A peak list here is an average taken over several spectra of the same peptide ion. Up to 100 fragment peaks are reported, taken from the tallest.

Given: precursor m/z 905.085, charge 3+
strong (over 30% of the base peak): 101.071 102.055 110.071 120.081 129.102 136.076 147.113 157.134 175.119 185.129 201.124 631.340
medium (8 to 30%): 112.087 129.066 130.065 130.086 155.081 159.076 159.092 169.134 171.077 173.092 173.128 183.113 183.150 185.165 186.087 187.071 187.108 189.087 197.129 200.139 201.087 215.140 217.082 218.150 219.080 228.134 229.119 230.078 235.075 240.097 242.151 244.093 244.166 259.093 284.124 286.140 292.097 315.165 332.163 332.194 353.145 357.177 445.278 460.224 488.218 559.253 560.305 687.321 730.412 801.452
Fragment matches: {"101.071": "Q immonium", "102.055": "E immonium", "120.081": "F immonium", "129.102": "y1-H2O+", "130.086": "y1-NH3+", "136.076": "Y immonium", "147.113": "y1+", "171.077": "b2-CH4SO+", "200.139": "y2-H2O+", "201.124": "y2-NH3+", "218.150": "y2+", "235.075": "b2+", "242.151": "internal AVA", "286.140": "internal VAD", "292.097": "b3+", "315.165": "y3-NH3+", "332.194": "y3+", "357.177": "internal AVAD", "445.278": "y4+", "460.224": "a5+", "488.218": "b5+", "559.253": "b6+", "560.305": "y5+", "631.340": "y6+", "687.321": "b7+", "730.412": "y7+", "801.452": "y8+"}
Candidate peptides:
1. M[Oxidation]SGPVAQYGDQEFTGAEQAVADINAK [very high, 99%]
Modifications: oxidation on M1 | Elemental formula: C115H177N31O43S | Intensity explained: 50% | Cleavages seen: 13 of 25 | Source protein: Leu/Ile/Val-binding protein (livJ, P0AD96) | Location: 34-59 | Stretches of unproven order: M1-S2, P4-V5, Y8-Q18

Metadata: Taxon: Escherichia coli. Fragmentation used: HCD.